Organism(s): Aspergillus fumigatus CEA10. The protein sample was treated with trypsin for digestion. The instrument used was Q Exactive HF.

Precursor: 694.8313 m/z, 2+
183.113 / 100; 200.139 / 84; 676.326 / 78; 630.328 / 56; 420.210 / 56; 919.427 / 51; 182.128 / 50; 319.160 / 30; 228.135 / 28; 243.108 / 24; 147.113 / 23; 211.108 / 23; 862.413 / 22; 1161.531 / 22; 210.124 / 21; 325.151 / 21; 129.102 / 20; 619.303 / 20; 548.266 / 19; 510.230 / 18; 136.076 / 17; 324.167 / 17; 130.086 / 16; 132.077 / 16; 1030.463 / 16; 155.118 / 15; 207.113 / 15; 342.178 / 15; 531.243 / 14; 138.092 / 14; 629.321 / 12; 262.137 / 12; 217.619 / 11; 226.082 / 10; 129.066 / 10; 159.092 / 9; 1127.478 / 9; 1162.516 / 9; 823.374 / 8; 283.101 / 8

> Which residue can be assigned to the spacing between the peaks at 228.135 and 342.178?
The observed gap, 114.043, agrees with the residue mass of asparagine (N), 114.043.

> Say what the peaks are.
147.113 [y1 +K], 262.137 [y2 +D], 319.160 [y3 +G], 420.210 [y4 +T], 548.266 [y5 +Q], 619.303 [y6 +A], 676.326 [y7 +G], 862.413 [y8 +W], 919.427 [y9 +G], 1161.531 [y11 +NQ], 228.135 [b2 +QV], 342.178 [b3 +N], 129.102 [y1-H2O], 130.086 [y1-NH3], 531.243 [y5-NH3], 1030.463 [y10-NH3], 210.124 [b2-H2O], 211.108 [b2-NH3], 324.167 [b3-H2O], 325.151 [b3-NH3], 510.230 [b5-NH3], 823.374 [b8-H2O], 200.139 [a2], 129.066 [internal GA], 243.108 [internal NQ], 159.092 [immonium W]

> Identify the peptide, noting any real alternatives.
QVNQGWGAQTGDK
Match probability: 0.99

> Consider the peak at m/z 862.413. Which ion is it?
Ion y8 is the peak at m/z 862.413: the last 8 residues (WGAQTGDK), charge 1+.

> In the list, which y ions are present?
y1, y2, y3, y4, y5, y6, y7, y8, y9 and y11.